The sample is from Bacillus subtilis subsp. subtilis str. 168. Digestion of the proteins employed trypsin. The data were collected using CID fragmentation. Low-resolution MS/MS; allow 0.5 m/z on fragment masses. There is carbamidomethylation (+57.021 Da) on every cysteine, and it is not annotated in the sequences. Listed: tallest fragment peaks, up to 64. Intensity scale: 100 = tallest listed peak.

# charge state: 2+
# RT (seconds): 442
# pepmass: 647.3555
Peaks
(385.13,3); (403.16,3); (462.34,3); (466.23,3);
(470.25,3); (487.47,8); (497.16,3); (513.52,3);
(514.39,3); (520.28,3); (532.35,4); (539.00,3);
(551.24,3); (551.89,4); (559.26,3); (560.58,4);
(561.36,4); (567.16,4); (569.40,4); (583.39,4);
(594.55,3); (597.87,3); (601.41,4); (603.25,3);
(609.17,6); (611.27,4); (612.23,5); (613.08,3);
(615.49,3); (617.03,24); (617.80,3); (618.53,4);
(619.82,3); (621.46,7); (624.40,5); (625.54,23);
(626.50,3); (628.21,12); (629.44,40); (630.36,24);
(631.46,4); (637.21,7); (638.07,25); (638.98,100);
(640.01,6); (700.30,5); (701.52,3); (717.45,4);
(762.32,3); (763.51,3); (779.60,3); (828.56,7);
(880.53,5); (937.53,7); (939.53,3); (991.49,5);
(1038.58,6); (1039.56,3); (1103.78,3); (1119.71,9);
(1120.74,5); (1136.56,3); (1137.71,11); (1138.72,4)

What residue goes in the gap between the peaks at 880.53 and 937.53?
The residue matching the gap of 57.00 is glycine (G), residue mass 57.02.

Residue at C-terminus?
Arginine, symbol R.

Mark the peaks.
466.23 y3 +YQR | 880.53 y7 | 937.53 y8 +G | 1038.58 y9 +T | 1137.71 y10 +V | 629.44 b6 | 828.56 b8 +AK | 1119.71 b10 +YQ | 601.41 a6 | 638.07 parent-18^2 | 1039.56 y9 isotope | 1120.74 b10 isotope | 1138.72 y10 isotope

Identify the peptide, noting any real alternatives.
RVTGTNAKYQR, 0.99

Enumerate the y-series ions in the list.
y3, y7, y8, y9 and y10.

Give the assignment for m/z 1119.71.
Identity of m/z 1119.71: b10 - the first 10 residues (RVTGTNAKYQ), charge 1+.